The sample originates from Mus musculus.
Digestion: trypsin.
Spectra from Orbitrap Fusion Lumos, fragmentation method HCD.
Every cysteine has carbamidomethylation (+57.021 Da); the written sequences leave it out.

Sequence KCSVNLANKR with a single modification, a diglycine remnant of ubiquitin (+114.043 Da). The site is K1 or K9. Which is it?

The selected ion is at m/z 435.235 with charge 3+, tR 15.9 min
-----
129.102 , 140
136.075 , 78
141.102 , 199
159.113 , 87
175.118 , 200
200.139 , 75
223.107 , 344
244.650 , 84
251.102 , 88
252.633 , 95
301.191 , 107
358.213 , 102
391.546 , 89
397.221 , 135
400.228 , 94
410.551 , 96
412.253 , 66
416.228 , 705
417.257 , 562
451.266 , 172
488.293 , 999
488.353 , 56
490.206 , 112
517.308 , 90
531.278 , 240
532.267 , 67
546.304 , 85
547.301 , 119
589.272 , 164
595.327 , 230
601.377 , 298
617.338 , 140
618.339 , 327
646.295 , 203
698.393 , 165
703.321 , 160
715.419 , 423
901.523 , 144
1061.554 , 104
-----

The answer is K1, corresponding to K(+114.04)CSVNLANKR. K1, not K9, is consistent with y4 at 488.293, y9 2+ at 531.278 and y5 at 601.377.

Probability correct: 0.99
Fragment ions:
y1 175.118
y4 2+ 244.650
y5 2+ 301.191
y6 2+ 358.213
y3-NH3 400.228
y3 417.257
y8 2+ 451.266
y4 488.293
b3 490.206
y9 2+ 531.278
b4 589.272
y5 601.377
y6-NH3 698.393
b5 703.321
y6 715.419
y8 901.523
y9 1061.554